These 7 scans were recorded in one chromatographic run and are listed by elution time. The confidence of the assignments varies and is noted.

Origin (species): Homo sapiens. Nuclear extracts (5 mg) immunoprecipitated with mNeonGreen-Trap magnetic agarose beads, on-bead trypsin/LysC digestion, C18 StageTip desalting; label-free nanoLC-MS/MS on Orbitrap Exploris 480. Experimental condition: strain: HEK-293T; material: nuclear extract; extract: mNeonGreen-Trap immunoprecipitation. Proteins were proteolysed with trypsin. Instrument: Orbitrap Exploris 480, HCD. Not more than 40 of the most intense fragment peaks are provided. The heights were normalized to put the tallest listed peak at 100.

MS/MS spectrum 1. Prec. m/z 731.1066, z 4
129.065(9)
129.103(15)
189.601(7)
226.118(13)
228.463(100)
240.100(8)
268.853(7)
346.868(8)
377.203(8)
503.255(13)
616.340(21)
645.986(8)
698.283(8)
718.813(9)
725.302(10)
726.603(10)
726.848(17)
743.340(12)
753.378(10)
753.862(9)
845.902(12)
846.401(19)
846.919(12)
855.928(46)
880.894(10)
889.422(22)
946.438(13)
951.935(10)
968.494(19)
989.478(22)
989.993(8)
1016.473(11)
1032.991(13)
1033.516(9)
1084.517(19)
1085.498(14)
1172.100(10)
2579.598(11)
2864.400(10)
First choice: GGSRPSSNLSSLSNASERDQHHLGSPSR selected as M+1 [very likely]
Annotation:
mz,ion
377.203,y_7(2+)
503.255,y_5
616.340,y_6
726.603,precursor-NH3(4+)
726.848,precursor-NH3(4+)+i
743.340,b_8
845.902,y_15(2+)
846.401,y_15(2+)+i
880.894,y_16-NH3(2+)
889.422,y_16(2+)
951.935,b_19(2+)
989.478,y_18(2+)
1032.991,y_19(2+)
1084.517,b_21(2+)

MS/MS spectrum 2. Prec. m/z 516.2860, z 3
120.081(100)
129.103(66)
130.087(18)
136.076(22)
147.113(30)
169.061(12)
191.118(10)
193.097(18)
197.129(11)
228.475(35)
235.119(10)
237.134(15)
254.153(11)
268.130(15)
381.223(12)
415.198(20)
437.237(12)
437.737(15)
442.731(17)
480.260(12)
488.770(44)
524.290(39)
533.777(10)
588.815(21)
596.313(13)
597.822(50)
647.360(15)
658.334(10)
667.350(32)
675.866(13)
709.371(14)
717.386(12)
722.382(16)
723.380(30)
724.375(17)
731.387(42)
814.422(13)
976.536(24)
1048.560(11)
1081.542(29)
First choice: LT(-18.01)GVFAPRPSTGPHK [very likely]
Annotation:
mz,ion
120.081,F immonium
129.103,y_1-H2O
130.087,y_1-NH3
147.113,y_1
191.118,y_3(2+)
197.129,b_2
235.119,int. PH
254.153,b_3
381.223,y_3
480.260,y_9-NH3(2+)
488.770,y_9(2+)
524.290,y_10(2+)
588.815,y_11-H2O(2+)
596.313,int. PRPSTG
597.822,y_11(2+)
647.360,y_12(2+)
667.350,y_13-NH3(2+)
675.866,y_13(2+)
717.386,y_14(2+)
723.380,y_7
976.536,y_9

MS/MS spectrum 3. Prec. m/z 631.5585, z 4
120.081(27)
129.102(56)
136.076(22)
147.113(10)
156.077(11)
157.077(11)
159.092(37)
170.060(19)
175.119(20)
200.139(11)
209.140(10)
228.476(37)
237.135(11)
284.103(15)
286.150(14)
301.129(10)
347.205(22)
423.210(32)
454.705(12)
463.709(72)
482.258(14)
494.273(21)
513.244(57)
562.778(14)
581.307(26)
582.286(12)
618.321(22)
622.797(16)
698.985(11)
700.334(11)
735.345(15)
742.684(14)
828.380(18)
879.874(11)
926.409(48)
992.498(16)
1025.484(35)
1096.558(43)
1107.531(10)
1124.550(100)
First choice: ERHPGSFDVVHVKDANGN(-17.03)SFATR [likely]
Annotation:
mz,ion
120.081,F immonium
175.119,y_1
209.140,int. VH-CO
237.135,int. VH
286.150,b_2
347.205,y_3
423.210,b_3
454.705,b_8-H2O(2+)
463.709,b_8(2+)
494.273,y_4
513.244,b_9(2+)
562.778,b_10(2+)
581.307,y_5
622.797,b_11-NH3(2+)
700.334,y_13(2+)
735.345,y_7
926.409,b_8
1025.484,b_9
1096.558,a_10
1107.531,b_10-NH3
1124.550,b_10

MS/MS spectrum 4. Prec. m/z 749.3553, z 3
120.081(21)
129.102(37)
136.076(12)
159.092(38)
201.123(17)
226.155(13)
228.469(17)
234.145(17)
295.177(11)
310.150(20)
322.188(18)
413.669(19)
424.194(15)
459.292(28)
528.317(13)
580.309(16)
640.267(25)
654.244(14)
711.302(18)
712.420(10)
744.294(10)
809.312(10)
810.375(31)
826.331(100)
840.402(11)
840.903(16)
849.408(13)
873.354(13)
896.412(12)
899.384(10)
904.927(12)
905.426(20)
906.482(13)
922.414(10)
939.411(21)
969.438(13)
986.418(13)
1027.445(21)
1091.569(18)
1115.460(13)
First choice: QGTVYAQVKENPGSGEYDFR selected as M+1 [toss-up] or LEYNYNSHNVYIM(+15.99)ADKQK [long shot]
Annotation for the first candidate:
mz,ion
120.081,F immonium
136.076,Y immonium
322.188,y_2
711.302,y_5-H2O
840.402,y_15-NH3(2+)
840.903,y_15-NH3(2+)+i
896.412,b_17-NH3(2+)
904.927,b_17(2+)
905.426,b_17(2+)+i
1027.445,y_9

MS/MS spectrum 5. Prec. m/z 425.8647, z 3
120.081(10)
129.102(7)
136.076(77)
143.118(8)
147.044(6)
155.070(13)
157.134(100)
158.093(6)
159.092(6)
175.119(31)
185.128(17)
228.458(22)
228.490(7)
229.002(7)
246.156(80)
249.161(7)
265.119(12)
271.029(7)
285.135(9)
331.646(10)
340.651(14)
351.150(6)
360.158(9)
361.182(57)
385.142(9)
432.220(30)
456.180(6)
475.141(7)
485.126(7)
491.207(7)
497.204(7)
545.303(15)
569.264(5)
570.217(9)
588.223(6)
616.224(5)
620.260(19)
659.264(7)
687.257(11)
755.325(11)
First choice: ALYETELADAR, carrying an aluminium ion in place of three protons (+23.958 Da) at an undetermined site [very likely]
Annotation:
mz,ion
136.076,Y immonium
157.134,a_2
158.093,y_1-NH3
175.119,y_1
185.128,b_2
246.156,y_2
285.135,y_5(2+)
340.651,y_6-H2O(2+)
385.142,y_3
456.180,y_4
569.264,y_5

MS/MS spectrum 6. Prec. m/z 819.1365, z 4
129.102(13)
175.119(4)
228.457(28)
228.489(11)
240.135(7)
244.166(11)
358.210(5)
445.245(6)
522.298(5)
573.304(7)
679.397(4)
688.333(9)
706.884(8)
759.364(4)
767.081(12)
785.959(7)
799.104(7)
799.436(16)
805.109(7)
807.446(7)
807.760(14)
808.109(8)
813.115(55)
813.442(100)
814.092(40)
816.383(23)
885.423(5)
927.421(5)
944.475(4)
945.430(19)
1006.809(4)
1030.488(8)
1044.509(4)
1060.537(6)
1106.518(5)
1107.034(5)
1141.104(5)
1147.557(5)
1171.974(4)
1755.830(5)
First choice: no confident match

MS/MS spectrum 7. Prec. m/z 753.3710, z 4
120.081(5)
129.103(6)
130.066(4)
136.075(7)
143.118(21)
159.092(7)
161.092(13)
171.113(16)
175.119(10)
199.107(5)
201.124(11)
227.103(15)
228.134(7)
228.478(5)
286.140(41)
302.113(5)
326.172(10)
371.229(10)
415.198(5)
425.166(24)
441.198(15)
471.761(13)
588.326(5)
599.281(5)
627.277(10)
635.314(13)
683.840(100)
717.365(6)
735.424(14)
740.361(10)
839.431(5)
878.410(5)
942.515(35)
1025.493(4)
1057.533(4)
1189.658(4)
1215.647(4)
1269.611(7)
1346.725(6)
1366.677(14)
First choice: GLDIPEVDWIVQYDPPDDPKEYIHR selected as M+1 [very likely]
Annotation:
mz,ion
136.075,Y immonium
143.118,a_2
159.092,W immonium
171.113,b_2
175.119,y_1
199.107,int. PE-CO
227.103,int. PE
228.134,int. VQ
286.140,b_3
302.113,int. DW
326.172,int. DIP
415.198,int. DWI
425.166,int. DPPD
441.198,int. PEVD
471.761,y_7(2+)
588.326,y_4
627.277,int. PEVDW
635.314,y_10(2+)
683.840,y_11(2+)
717.365,y_5
740.361,int. PEVDWI
878.410,y_14-NH3(2+)
942.515,y_7
1025.493,b_9
1057.533,y_8
1269.611,y_10
1366.677,y_11